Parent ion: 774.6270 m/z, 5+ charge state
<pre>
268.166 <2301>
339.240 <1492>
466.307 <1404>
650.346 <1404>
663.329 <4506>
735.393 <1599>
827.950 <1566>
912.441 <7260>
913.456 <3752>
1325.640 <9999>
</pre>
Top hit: TVGIIGEDKVAGSIEIAAPLGVLAGIVPTTNPTSTTMFK
Confidence: 60%
Measured neutral mass: 3868.099 Da
Assignments:
  1325.640 y12
  912.441 y8
  663.329 y12++
  268.166 internal PLG
  735.393 b15++
  466.307 b5-H2O

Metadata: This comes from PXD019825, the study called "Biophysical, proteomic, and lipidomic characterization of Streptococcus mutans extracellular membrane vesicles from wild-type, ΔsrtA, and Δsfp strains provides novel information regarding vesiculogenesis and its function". The sample comes from Streptococcus mutans serotype C. Conditions of this sample: material: cytoplasmic membrane; medium: Terleckyj defined medium; genotype: srtA deletion. Digest: trypsin. Instrument used: Q Exactive HF.